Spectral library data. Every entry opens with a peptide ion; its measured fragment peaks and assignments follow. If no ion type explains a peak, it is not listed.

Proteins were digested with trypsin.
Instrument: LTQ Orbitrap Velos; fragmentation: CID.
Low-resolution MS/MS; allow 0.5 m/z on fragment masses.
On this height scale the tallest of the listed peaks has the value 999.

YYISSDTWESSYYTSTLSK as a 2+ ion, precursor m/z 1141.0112
• 440.21|40 = b3
• 448.25|88 = y4
• 527.20|43 = b4
• 535.28|135 = y5
• 636.40|263 = y6
• 799.36|559 = y7
• 800.38|100 = y7 M+1
• 830.42|78 = b7
• 912.61|80 = y16-H2O++
• 962.44|260 = y8
• 963.52|161 = y8 M+1
• 978.13|588 = y17++
• 988.55|55 = a8
• 998.33|126 = b8-H2O
• 1016.51|116 = b8
• 1017.49|48 = b8 M+1
• 1049.50|451 = y9
• 1050.61|210 = y9 M+1
• 1118.57|146 = y10-H2O
• 1119.63|98 = y10-H2O M+1
• 1127.47|91 = b9-H2O
• 1128.54|58 = b9-H2O M+1
• 1214.53|70 = b10-H2O
• 1215.54|37 = b10-H2O M+1
• 1232.52|100 = b10
• 1233.51|42 = b10 M+1
• 1247.51|91 = y11-H2O
• 1265.56|999 = y11
• 1266.53|536 = y11 M+1
• 1301.49|45 = b11-H2O
• 1319.48|74 = b11
• 1433.55|44 = y12-H2O
• 1451.65|695 = y12
• 1452.71|353 = y12 M+1
• 1464.64|83 = b12-H2O
• 1465.60|71 = b12-H2O M+1
• 1482.64|87 = b12
• 1483.66|58 = b12 M+1
• 1552.81|387 = y13
• 1553.75|220 = y13 M+1
• 1645.57|76 = b13
• 1646.73|64 = b13 M+1
• 1667.69|306 = y14
• 1668.78|149 = y14 M+1
• 1728.66|57 = b14-H2O
• 1754.71|205 = y15
• 1755.79|213 = y15 M+1
• 1805.72|59 = a15
• 1833.62|90 = b15
• 1841.78|438 = y16
• 1842.84|427 = y16 M+1
Confidence: 99%

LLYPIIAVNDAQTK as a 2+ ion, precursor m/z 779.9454
• 227.18|33 = b2
• 390.24|72 = b3
• 447.25|32 = y4
• 562.31|38 = y5
• 572.42|24 = a5
• 585.45|545 = y11++
• 600.42|52 = b5
• 667.03|999 = y12++
• 676.34|135 = y6
• 677.42|17 = y6 M+1
• 713.55|178 = b6
• 714.57|41 = b6 M+1
• 757.48|49 = y7-H2O
• 767.56|24 = b7-NH3
• 846.49|380 = y8
• 847.48|82 = y8 M+1
• 883.65|59 = b8
• 884.68|33 = b8 M+1
• 959.58|192 = y9
• 960.61|62 = y9 M+1
• 1072.73|50 = y10
• 1073.70|17 = y10 M+1
• 1112.57|28 = b10
• 1151.75|20 = y11-H2O
• 1152.70|27 = y11-NH3
• 1169.72|915 = y11
• 1170.72|316 = y11 M+1
• 1183.76|34 = b11
• 1184.77|16 = b11 M+1
• 1311.71|34 = b12
• 1312.81|21 = b12 M+1
• 1332.86|100 = y12
• 1333.78|38 = y12 M+1
Confidence: 99%

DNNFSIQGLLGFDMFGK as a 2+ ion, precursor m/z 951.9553
• 491.26|137 = b4
• 597.30|281 = y5
• 673.32|180 = b6-H2O
• 744.37|122 = y6
• 801.34|999 = y7 or b7-H2O
• 819.41|126 = b7
• 837.54|169 = y15++
• 914.52|461 = y8
• 972.50|184 = b9-NH3
• 1027.60|114 = y9
• 1084.59|963 = y10
• 1085.56|608 = y10 M+1
• 1102.59|307 = b10
• 1212.72|391 = y11
• 1213.68|217 = y11 M+1
• 1306.62|122 = b12
• 1412.73|373 = y13
• 1413.86|114 = y13 M+1
• 1699.91|127 = b15
Confidence: 99%

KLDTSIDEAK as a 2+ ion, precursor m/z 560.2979
• 218.07|76 = y2
• 242.09|26 = b2
• 340.20|21 = b3-NH3
• 347.09|74 = y3
• 357.20|42 = b3
• 462.21|36 = y4
• 463.22|15 = y4 M+1
• 528.19|22 = b5-NH3
• 551.42|999 = parent-H2O++
• 662.28|54 = y6
• 756.38|25 = b7-NH3
• 763.36|179 = y7
• 764.37|66 = y7 M+1
• 773.40|152 = b7
• 774.38|53 = b7 M+1
• 878.44|301 = y8
• 879.43|99 = y8 M+1
• 884.42|25 = b8-H2O
• 902.45|191 = b8
• 903.47|71 = b8 M+1
• 973.49|82 = b9
• 991.49|325 = y9
• 992.50|157 = y9 M+1
Confidence: 99%

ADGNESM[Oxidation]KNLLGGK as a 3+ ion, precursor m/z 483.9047
• 261.17|46 = y3
• 374.24|143 = y4
• 375.29|17 = y4 M+1
• 529.93|124 = b10-H2O++
• 546.97|89 = y10++
• 603.83|27 = y11++
• 632.55|999 = y12++
• 690.05|290 = y13++
Confidence: 99%